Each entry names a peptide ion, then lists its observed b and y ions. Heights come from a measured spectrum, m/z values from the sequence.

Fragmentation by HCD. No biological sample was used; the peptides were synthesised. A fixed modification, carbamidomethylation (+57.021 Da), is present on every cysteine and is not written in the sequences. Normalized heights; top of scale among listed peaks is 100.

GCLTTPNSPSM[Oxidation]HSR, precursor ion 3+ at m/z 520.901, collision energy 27
175.119 1 y1
218.059 42 b2
262.151 1 y2
331.143 7 b3
365.669 3 y6^2+
399.210 2 y3
409.185 2 y7^2+
432.191 3 b4
466.206 2 y8^2+
514.733 100 y9^2+
546.245 1 y4
565.256 31 y10^2+
615.780 30 y11^2+
633.277 1 y5
672.322 37 y12^2+
730.330 10 y6
817.362 5 y7
931.405 3 y8
1028.458 10 y9
1129.505 1 y10

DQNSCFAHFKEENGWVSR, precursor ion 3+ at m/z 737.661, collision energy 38
175.119 100 y1
244.093 61 b2
262.151 12 y2
361.219 11 y3
604.320 67 y5
694.839 24 y11^2+
718.363 40 y6
847.406 29 y7
976.448 61 y8
984.445 9 y16^2+
1104.543 45 y9
1251.612 33 y10
1459.708 7 y12

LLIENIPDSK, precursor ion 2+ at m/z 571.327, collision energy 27
147.113 2 y1
227.175 80 b2
234.145 18 y2
337.179 1 y6^2+
340.259 9 b3
349.172 3 y3
401.701 1 y7^2+
446.225 69 y4
458.243 21 y8^2+
469.302 4 b4
514.785 5 y9^2+
559.309 9 y5
583.345 7 b5
673.352 33 y6
696.429 6 b6
793.482 1 b7
802.394 59 y7
908.509 1 b8
915.478 100 y8
995.541 1 b9
1028.562 10 y9

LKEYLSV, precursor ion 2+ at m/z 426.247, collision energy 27
118.086 60 y1
205.118 100 y2
242.186 12 b2
318.202 4 y3
324.192 1 b5^2+
367.708 6 b6^2+
371.229 9 b3
481.266 1 y4
534.292 26 b4
610.308 1 y5
647.376 23 b5
734.408 19 b6
738.403 22 y6

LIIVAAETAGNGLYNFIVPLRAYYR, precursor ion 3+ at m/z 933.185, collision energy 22
175.119 5 y1
227.175 96 b2
340.259 100 b3
439.328 59 b4
469.764 64 y7^2+
510.365 62 b5
519.298 21 y8^2+
581.402 49 b6
649.374 6 y10^2+
710.445 45 b7
787.928 14 y12^2+
811.492 34 b8
844.470 23 y13^2+
872.980 43 y14^2+
882.529 26 b9
939.551 19 b10
958.513 42 y16^2+
994.031 18 y17^2+
1044.555 21 y18^2+
1109.076 11 y19^2+
1144.595 26 y20^2+
1180.113 19 y21^2+

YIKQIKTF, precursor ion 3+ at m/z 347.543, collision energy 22
166.086 49 y1
267.134 7 y2
277.155 8 b2
382.737 58 y6^2+
395.229 19 y3
438.271 9 b7^2+
439.279 100 y7^2+
508.313 11 y4
533.308 8 b4
636.372 15 y5

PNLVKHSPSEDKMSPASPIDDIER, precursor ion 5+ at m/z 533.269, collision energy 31
175.119 11 y1
209.126 1 y3^2+
212.103 10 b2
266.640 1 y4^2+
304.162 17 y2
324.153 2 y5^2+
325.187 5 b3
345.208 3 b6^2+
388.724 5 b7^2+
417.246 25 y3
424.255 3 b4
429.222 19 y7^2+
437.251 1 b8^2+
472.738 1 y8^2+
480.767 1 b9^2+
508.256 1 y9^2+
517.593 6 b14^3+
532.273 29 y4
545.288 3 b10^2+
549.943 3 b15^3+
552.350 1 b5
573.622 20 b16^3+
602.633 47 b17^3+
602.801 4 b11^2+
634.984 5 b18^3+
647.299 100 y5
666.849 2 b12^2+
732.369 2 b13^2+
749.363 1 b21^3+
760.384 12 y6
775.885 5 b14^2+
824.412 1 b15^2+
857.436 5 y7
859.930 2 b16^2+
903.446 4 b17^2+

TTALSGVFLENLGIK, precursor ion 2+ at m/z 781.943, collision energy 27
147.113 5 y1
203.103 12 b2
260.197 2 y2
274.140 38 b3
317.218 9 y3
387.224 13 b4
430.302 5 y4
467.274 1 y8^2+
474.256 8 b5
516.808 1 y9^2+
531.277 5 b6
544.345 12 y5
588.835 2 y11^2+
630.346 9 b7
645.377 3 y12^2+
673.388 19 y6
680.895 2 y13^2+
731.419 1 y14^2+
777.414 2 b8
786.472 24 y7
890.498 1 b9
933.540 85 y8
1019.541 1 b10
1032.609 19 y9
1089.630 66 y10
1176.662 100 y11
1246.668 2 b12
1289.746 22 y12
1360.783 17 y13

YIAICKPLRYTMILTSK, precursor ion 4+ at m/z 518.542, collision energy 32
147.113 13 y1
234.145 15 y2
277.155 13 b2
335.193 14 y3
348.192 5 b3
448.277 11 y4
461.276 1 b4
537.630 22 y13^3+
556.810 1 y9^2+
561.361 4 y5
575.325 17 y14^3+
599.004 100 y15^3+
613.340 3 b15^3+
613.352 3 y10^2+
636.698 21 y16^3+
639.855 2 b10^2+
661.879 54 y11^2+
690.379 3 b11^2+
692.401 2 y6
725.926 19 y12^2+
755.899 3 b12^2+
793.449 1 y7
805.941 56 y13^2+
812.441 1 b13^2+
862.484 11 y14^2+
898.002 7 y15^2+
1322.750 1 y11

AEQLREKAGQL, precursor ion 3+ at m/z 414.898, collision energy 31
132.102 54 y1
201.087 67 b2
260.160 5 y2
317.182 6 y3
329.146 14 b3
364.190 3 b6^2+
401.233 23 y7^2+
428.238 15 b7^2+
457.775 18 y8^2+
463.756 6 b8^2+
492.267 11 b9^2+
516.314 5 y5
521.804 100 y9^2+
586.325 91 y10^2+
645.357 6 y6
801.458 13 y7
855.468 30 b7
914.542 10 y8

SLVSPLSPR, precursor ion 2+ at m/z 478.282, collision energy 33
175.119 6 y1
201.123 66 b2
236.648 1 y4^2+
272.172 5 y2
285.174 38 y5^2+
300.192 13 b3
328.690 6 y6^2+
359.204 9 y3
378.224 1 y7^2+
387.224 5 b4
472.288 8 y4
484.277 1 b5
569.341 76 y5
597.361 1 b6
656.373 100 y6
755.441 71 y7
868.525 1 y8

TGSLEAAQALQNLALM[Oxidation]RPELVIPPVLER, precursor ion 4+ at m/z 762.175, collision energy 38
159.076 8 b2
175.119 38 y1
246.108 15 b3
307.187 14 y5^2+
355.713 40 y6^2+
359.193 5 b4
559.272 7 b6
613.367 43 y5
630.309 14 b7
710.420 100 y6
758.368 15 b8
782.948 6 y13^2+
823.504 8 y7
829.405 18 b9
839.490 6 y14^2+
875.008 33 y15^2+
922.572 5 y8
931.550 13 y16^2+
988.572 14 y17^2+
1261.751 24 y11